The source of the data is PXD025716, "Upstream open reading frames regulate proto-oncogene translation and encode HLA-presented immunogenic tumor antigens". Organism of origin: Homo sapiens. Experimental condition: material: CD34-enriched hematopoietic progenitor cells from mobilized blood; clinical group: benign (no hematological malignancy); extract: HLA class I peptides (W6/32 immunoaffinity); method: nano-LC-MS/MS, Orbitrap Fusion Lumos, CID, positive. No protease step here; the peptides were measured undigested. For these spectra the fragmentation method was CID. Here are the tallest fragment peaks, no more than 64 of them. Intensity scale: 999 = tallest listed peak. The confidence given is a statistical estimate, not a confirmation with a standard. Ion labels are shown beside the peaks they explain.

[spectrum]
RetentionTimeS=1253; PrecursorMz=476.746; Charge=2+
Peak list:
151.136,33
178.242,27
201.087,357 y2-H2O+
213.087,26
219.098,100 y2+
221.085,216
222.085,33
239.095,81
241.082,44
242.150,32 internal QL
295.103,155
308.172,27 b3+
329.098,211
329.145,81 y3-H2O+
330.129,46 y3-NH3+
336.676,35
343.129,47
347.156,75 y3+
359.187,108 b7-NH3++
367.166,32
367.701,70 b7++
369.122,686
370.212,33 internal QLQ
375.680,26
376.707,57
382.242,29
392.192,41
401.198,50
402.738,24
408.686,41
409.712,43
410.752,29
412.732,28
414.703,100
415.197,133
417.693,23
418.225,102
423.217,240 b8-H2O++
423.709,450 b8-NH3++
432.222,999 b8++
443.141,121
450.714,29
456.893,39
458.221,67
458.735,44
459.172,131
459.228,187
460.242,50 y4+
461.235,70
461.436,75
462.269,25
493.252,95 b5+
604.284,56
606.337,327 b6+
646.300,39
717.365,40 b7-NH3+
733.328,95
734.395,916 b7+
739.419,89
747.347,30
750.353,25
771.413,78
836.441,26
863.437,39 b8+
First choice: GLHGQLQEA
Assignment confidence: 99%
Modified residues: none
Formula: C40H65N13O14
Monoisotopic mass: 951.4774 Da
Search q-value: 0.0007